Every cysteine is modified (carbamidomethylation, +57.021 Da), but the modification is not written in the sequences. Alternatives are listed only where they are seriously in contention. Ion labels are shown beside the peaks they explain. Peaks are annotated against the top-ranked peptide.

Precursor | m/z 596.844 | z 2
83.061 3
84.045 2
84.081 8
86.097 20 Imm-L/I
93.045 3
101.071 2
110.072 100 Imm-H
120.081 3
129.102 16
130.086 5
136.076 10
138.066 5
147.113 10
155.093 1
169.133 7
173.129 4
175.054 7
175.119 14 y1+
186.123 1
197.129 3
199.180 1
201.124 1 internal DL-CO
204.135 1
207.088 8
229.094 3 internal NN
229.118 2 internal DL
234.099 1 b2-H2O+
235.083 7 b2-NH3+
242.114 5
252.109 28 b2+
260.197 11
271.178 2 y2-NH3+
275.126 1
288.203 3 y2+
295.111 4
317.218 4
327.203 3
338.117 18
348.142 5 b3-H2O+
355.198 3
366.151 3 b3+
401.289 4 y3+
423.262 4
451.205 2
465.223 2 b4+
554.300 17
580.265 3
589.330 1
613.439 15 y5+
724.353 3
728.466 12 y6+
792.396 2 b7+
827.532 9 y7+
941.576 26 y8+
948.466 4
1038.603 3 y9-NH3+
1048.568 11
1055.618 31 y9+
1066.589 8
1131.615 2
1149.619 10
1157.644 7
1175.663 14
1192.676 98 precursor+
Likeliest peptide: HNNVDLVIIR
Chance of being right: 99%
Modifications: none
Elemental formula: C52H89N17O15
Bonds covered: 8 of 9
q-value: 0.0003
Protein: Isocitrate dehydrogenase [NAD] subunit, mitochondrial (NEMVEDRAFT_v1g245762, A7SJV9)
Position in protein: 160-169
Protein's organism: Nematostella vectensis
Residues the ladder does not order: L6-V7

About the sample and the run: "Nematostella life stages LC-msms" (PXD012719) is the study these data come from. Origin (species): Nematostella vectensis. The proteins were cleaved with trypsin. Acquisition was done on Q Exactive. Note that fragments of known charge are reported as if singly charged.